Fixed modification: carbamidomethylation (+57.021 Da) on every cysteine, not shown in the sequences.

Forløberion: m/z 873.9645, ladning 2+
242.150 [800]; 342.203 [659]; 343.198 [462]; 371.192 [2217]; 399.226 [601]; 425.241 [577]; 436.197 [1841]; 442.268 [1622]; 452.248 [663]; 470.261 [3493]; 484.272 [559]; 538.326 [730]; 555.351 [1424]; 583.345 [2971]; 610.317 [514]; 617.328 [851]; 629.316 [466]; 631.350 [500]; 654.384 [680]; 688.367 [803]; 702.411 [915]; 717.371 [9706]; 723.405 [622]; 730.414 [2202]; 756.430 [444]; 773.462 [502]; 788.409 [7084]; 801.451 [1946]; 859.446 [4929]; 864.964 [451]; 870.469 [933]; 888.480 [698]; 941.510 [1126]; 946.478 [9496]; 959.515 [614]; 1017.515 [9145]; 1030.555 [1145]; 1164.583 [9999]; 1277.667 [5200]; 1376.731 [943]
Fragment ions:
242.15  b3
342.20  internal-LEV
343.20  a4
371.19  b4
399.23  internal-GLEV
436.20  y3
442.27  a5
452.25  b5-18
470.26  b5
555.35  a6
583.35  b6
717.37  y6
730.41  b7
788.41  y7
801.45  b8
859.45  y8
864.96  parent-18^2+
870.47  b9-18
888.48  b9
941.51  b10-18
946.48  y9
959.52  b10
1017.52  y10
1030.56  b11
1164.58  y11
1277.67  y12
1376.73  y13
Putative peptide: AGLEVLFASAAPAITCR 0.99
Theoretical neutral mass: 1745.9134 Da
Neutral mass: 1745.914 Da
Order not shown by the fragments: A1-L3, P12-I14, T15-R17

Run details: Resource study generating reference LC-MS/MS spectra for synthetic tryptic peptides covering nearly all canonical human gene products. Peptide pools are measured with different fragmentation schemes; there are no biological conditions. Sample details: run type: standard. Tandem mass spectra were obtained by HCD. These are synthetic peptides, not a digest.